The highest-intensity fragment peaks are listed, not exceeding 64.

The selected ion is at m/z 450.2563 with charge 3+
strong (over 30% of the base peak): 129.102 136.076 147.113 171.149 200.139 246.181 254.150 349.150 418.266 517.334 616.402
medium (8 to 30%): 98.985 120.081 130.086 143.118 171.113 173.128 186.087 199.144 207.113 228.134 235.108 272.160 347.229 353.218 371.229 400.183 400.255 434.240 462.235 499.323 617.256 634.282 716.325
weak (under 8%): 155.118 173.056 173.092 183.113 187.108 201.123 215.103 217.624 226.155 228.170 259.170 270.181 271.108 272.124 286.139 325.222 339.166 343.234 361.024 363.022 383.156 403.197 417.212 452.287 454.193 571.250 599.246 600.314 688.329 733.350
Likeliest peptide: YANIGDVVVATVK [very high, 99%]
Modified residues: none
Elemental formula: C61H101N15O19
Calculated monoisotopic mass: 1347.7398 Da
Intensity explained: 85%
Cleavages seen: 10 of 12
Protein match: Large ribosomal subunit protein uL14 (rplN, C7GCZ5)
Residues: 32-44
Precursor neutral mass: 1347.747 Da
Order not shown by the fragments: Y1-A2, G5-D6
Annotation: 517.334 y5; 136.076 Imm-Y; 418.266 y4; 349.150 b3; 147.113 y1; 616.402 y6; 254.150 internal VAT-18; 171.149 internal VV-28; 129.102 y1-18; 246.181 y2; 200.139 internal NI-28; 347.229 y3; 207.113 a2; 235.108 b2; 272.160 internal VAT; 634.282 b6; 199.144 internal VV; 130.086 y1-17; 171.113 internal IG; 434.240 a4; 228.134 internal NI; 400.255 y4-18; 400.183 internal NIGD; 462.235 b4; 617.256 b6-17; 716.325 b7-17; 143.118 internal IG-28; 186.087 internal AN; 499.323 y5-18; 371.229 internal VVAT; 733.350 b7; 187.108 internal DV-28; 201.123 y4-17(2+); 270.181 internal VVA; 173.092 internal AT; 173.056 internal GD; 259.170 y5(2+); 272.124 internal GDV; 286.139 internal IGD; 228.170 y2-18; 215.103 internal DV

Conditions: Biological source: Roseburia intestinalis L1-82. Sample conditions: strain: L1-82; genome: PRJNA30005; medium: YCFA with 0.5% acetylated galactoglucomannan; time: mid-exponential phase. Digest: trypsin. The instrument was Q Exactive, and the fragmentation method was HCD.